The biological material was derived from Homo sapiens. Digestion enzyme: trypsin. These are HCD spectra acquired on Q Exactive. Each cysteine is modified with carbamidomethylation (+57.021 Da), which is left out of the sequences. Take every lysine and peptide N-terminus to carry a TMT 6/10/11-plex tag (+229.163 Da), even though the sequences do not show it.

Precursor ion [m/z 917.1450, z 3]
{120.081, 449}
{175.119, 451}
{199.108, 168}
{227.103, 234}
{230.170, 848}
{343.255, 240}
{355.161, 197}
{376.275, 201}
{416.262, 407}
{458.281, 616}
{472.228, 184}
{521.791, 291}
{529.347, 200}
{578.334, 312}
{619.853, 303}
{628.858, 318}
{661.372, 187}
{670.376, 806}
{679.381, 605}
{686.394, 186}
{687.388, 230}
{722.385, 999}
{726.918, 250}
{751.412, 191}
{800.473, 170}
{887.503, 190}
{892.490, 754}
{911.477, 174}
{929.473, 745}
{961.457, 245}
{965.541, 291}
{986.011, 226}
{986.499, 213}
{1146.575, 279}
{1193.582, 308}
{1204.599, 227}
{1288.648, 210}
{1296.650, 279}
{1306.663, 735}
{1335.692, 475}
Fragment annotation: 175.12 [y(1) +R] | 416.26 [y(4) +ALG] | 892.49 [y(8)] | 1193.58 [y(11) +GED] | 1306.66 [y(12) +I] | 1146.58 [y(21)^2] | 343.26 [b(1) +L] | 458.28 [b(2) +D] | 687.39 [b(4) +QT] | 800.47 [b(5) +L] | 887.50 [b(6) +S] | 722.39 [b(11)^2] | 929.47 [b(15)^2] | 986.01 [b(16)^2 +L] | 1288.65 [y(12)-H2O] | 911.48 [prec-NH3^3] | 120.08 [immonium F] | 230.17 [whole tag]
Peptide: LDQTLSVRGEDIGEDLFSEALGR
Probability correct: 99%
PTMs: only the fixed ones
Calculated monoisotopic mass: 2748.4133 Da
Explained intensity: 56%
Bond coverage: 11 of 22
Organism: Homo sapiens
Measured neutral mass: 2748.413 Da